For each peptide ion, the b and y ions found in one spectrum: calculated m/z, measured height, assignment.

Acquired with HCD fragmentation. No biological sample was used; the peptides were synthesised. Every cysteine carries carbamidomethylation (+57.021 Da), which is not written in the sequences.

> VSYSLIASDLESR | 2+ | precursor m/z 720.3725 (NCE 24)
187.108	8.0 <b2>
262.151	4.0 <y2>
350.171	3.0 <b3>
391.194	7.0 <y3>
437.203	11.0 <b4>
504.278	10.0 <y4>
550.287	17.0 <b5>
619.305	9.0 <y5>
627.322	18.0 <y11^2+>
663.371	17.0 <b6>
670.838	3.0 <y12^2+>
706.337	38.0 <y6>
734.408	9.0 <b7>
777.374	100.0 <y7>
890.458	87.0 <y8>
1003.542	33.0 <y9>
1090.574	40.0 <y10>
1178.594	3.0 <b11>
1253.637	7.0 <y11>
1340.669	8.0 <y12>

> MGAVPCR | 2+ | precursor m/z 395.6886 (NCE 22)
175.119	2.0 <y1>
189.069	17.0 <b2>
260.106	45.0 <b3>
266.139	1.0 <y4^2+>
335.150	1.0 <y2>
359.175	12.0 <b4>
432.202	100.0 <y3>
531.271	17.0 <y4>
602.308	22.0 <y5>
659.329	70.0 <y6>

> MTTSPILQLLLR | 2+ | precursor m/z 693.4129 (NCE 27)
175.119	7.0 <y1>
233.095	18.0 <b2>
288.203	6.0 <y2>
334.143	2.0 <b3>
401.287	5.0 <y3>
421.175	4.0 <b4>
483.329	42.0 <y8^2+>
514.371	7.0 <y4>
526.845	8.0 <y9^2+>
577.369	1.0 <y10^2+>
642.430	13.0 <y5>
755.514	22.0 <y6>
868.598	9.0 <y7>
965.651	100.0 <y8>
1052.683	26.0 <y9>
1098.623	3.0 <b10>
1153.730	31.0 <y10>
1254.778	7.0 <y11>

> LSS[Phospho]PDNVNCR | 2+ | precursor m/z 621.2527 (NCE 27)
175.119	8.0 <y1>
201.123	15.0 <b2>
331.656	2.0 <y5^2+>
335.150	9.0 <y2>
368.122	29.0 <b3>
437.695	58.0 <y7^2+>
449.193	50.0 <y3>
521.195	9.0 <y8^2+>
548.261	24.0 <y4>
564.711	13.0 <y9^2+>
580.201	6.0 <b5>
662.304	65.0 <y5>
694.244	3.0 <b6>
777.331	16.0 <y6>
793.313	3.0 <b7>
874.384	100.0 <y7>
1041.382	12.0 <y8>
1128.414	6.0 <y9>

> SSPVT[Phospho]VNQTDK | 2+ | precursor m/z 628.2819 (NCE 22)
175.071	2.0 <b2>
363.187	1.0 <y3>
371.193	3.0 <b4>
541.250	100.0 <y9^2+>
584.766	3.0 <y10^2+>
605.289	13.0 <y5>
651.275	2.0 <b6>
704.357	3.0 <y6>
885.371	5.0 <y7>
984.440	2.0 <y8>
1081.493	5.0 <y9>

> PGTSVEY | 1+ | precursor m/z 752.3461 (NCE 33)
155.081	44.6 <b2>
182.081	8.1 <y1>
256.129	97.3 <b3>
311.124	13.5 <y2>
343.161	100.0 <b4>
442.230	40.6 <b5>
571.272	48.7 <b6>

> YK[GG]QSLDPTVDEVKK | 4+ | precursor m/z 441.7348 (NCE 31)
136.074	39.0 <Y immonium>
147.113	17.0 <y1>
187.642	5.0 <y3^2+>
267.637	1.0 <b3^2+>
275.208	17.0 <y2>
305.843	28.0 <y8^3+>
309.676	3.0 <y5^2+>
311.153	3.0 <b4^2+>
344.185	2.0 <y9^3+>
359.211	3.0 <y6^2+>
367.695	1.0 <b5^2+>
374.276	9.0 <y3>
406.208	12.0 <b2>
409.735	12.0 <y7^2+>
425.209	4.0 <b6^2+>
458.261	100.0 <y8^2+>
503.319	11.0 <y4>
515.774	16.0 <y9^2+>
534.267	12.0 <b3>
572.316	2.0 <y10^2+>
618.346	38.0 <y5>
621.299	24.0 <b4>
717.414	35.0 <y6>
734.383	6.0 <b5>
818.462	37.0 <y7>
849.410	5.0 <b6>
915.515	9.0 <y8>
1030.542	2.0 <y9>

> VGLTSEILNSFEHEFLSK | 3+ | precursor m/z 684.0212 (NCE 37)
147.113	65.0 <y1>
157.097	49.0 <b2>
234.145	100.0 <y2>
270.181	32.0 <b3>
347.229	18.0 <y3>
371.229	20.0 <b4>
494.297	33.0 <y4>
562.275	23.0 <y9^2+>
619.296	28.0 <y10^2+>
623.340	53.0 <y5>
675.838	33.0 <y11^2+>
732.380	22.0 <y12^2+>
760.399	49.0 <y6>
889.441	39.0 <y7>
1036.510	48.0 <y8>
1123.542	50.0 <y9>
1237.585	74.0 <y10>
1350.669	67.0 <y11>

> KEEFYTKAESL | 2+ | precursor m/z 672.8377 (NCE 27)
132.102	12.6 <y1>
219.134	62.1 <y2>
258.145	25.3 <b2>
348.177	12.6 <y3>
387.187	31.6 <b3>
419.214	11.6 <y4>
463.735	2.1 <b7^2+>
499.253	18.9 <b8^2+>
534.256	28.4 <b4>
547.309	34.7 <y5>
563.774	100.0 <b9^2+>
607.290	68.4 <b10^2+>
648.356	51.6 <y6>
697.319	45.2 <b5>
798.367	42.1 <b6>
811.420	52.6 <y7>
926.462	37.9 <b7>
958.488	46.3 <y8>
997.499	31.6 <b8>
1087.531	69.5 <y9>
1126.542	37.9 <b9>
1213.573	3.2 <b10>
1216.573	67.4 <y10>

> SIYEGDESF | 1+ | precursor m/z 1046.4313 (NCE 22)
201.123	8.0 <b2>
253.118	4.0 <y2>
364.187	15.0 <b3>
493.229	16.0 <b4>
550.251	6.0 <b5>
554.209	18.0 <y5>
665.278	38.0 <b6>
683.252	53.0 <y6>
794.320	56.0 <b7>
846.315	100.0 <y7>
881.352	53.0 <b8>

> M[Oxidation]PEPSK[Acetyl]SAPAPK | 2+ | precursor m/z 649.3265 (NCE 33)
147.113	4.0 <y1>
244.166	44.0 <y2>
245.095	35.0 <b2>
374.138	44.0 <b3>
412.255	24.0 <y4>
462.761	26.0 <y9^2+>
483.293	13.0 <y5>
527.282	4.0 <y10^2+>
570.325	16.0 <y6>
575.809	12.0 <y11^2+>
740.430	7.0 <y7>
924.515	100.0 <y9>
1053.557	11.0 <y10>
1150.610	5.0 <y11>

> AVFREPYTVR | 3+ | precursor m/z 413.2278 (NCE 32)
171.113	7.0 <b2>
175.119	13.0 <y1>
274.187	3.0 <y2>
318.181	1.0 <b3>
375.235	10.0 <y3>
460.751	5.0 <y7^2+>
474.282	1.0 <b4>
534.285	100.0 <y8^2+>
538.298	4.0 <y4>
583.819	15.0 <y9^2+>
603.325	4.0 <b5>
635.351	14.0 <y5>
764.394	6.0 <y6>

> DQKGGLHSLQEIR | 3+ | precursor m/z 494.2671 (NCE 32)
175.119	24.0 <y1>
244.093	29.0 <b2>
273.156	4.0 <y4^2+>
288.203	61.0 <y2>
368.690	13.0 <b7^2+>
372.188	1.0 <b3>
412.206	11.0 <b8^2+>
417.246	15.0 <y3>
441.743	35.0 <y7^2+>
468.749	1.0 <b9^2+>
486.231	3.0 <b5>
498.285	4.0 <y8^2+>
526.796	8.0 <y9^2+>
532.778	3.0 <b10^2+>
545.304	55.0 <y4>
555.307	95.0 <y10^2+>
597.299	3.0 <b11^2+>
599.315	10.0 <b6>
619.354	96.0 <y11^2+>
658.388	43.0 <y5>
736.374	3.0 <b7>
745.420	100.0 <y6>
823.406	2.0 <b8>
882.479	15.0 <y7>
936.490	2.0 <b9>
1052.585	2.0 <y9>
1109.606	4.0 <y10>

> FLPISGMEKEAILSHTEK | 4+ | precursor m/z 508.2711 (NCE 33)
147.113	26.0 <y1>
257.635	3.0 <y4^2+>
261.160	38.0 <b2>
276.155	8.0 <y2>
301.151	3.0 <y5^2+>
357.693	7.0 <y6^2+>
377.203	27.0 <y3>
414.235	3.0 <y7^2+>
449.753	3.0 <y8^2+>
514.262	22.0 <y4>
520.596	13.0 <y14^3+>
558.291	3.0 <y15^3+>
578.322	13.0 <y10^2+>
590.642	13.0 <y16^3+>
601.294	50.0 <y5>
628.336	4.0 <y17^3+>
708.364	4.0 <y12^2+>
714.378	61.0 <y6>
736.874	13.0 <y13^2+>
780.390	100.0 <y14^2+>
827.462	27.0 <y7>
836.932	34.0 <y15^2+>
898.499	30.0 <y8>
1027.542	27.0 <y9>
1155.637	7.0 <y10>
1284.679	3.0 <y11>